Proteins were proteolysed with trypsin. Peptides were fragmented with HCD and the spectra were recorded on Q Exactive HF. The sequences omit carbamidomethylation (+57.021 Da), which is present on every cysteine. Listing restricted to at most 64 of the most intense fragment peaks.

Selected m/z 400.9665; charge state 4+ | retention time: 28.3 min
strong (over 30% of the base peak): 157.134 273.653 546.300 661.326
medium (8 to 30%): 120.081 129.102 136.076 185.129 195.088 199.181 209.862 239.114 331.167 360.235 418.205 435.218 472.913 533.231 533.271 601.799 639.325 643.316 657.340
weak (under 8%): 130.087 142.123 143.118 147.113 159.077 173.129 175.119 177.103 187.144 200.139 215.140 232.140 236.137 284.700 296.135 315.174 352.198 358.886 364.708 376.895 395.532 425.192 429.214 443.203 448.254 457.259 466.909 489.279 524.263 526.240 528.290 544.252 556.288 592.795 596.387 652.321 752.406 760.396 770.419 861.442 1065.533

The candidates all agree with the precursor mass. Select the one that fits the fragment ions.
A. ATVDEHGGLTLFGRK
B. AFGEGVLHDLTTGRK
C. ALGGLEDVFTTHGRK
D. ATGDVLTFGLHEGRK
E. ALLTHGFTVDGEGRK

Which one? E, ALLTHGFTVDGEGRK. b and y ions matched in the spectrum: 2 for A, 2 for B, 4 for C, 4 for D and 16 for E.

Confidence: firm
Labelled peaks:
  147.11 y1
  360.24 y3
  489.28 y4
  546.30 y5
  273.65 y5²⁺
  661.33 y6
  331.17 y6²⁺
  760.40 y7
  861.44 y8
  1065.53 y10
  533.27 y10²⁺
  601.80 y11²⁺
  652.32 y12²⁺
  435.22 y12³⁺
  472.91 y13³⁺
  185.13 b2
  129.10 y1-H2O
  130.09 y1-NH3
  236.14 y4-H2O²⁺
  643.32 y6-H2O
  524.26 y10-H2O²⁺
  592.80 y11-H2O²⁺
  157.13 a2
  187.14 internal LT-CO
  195.09 internal HG
  215.14 internal LT
  239.11 internal TH
  296.14 internal THG
  352.20 internal LTH
  443.20 internal THGF
  120.08 imm(F)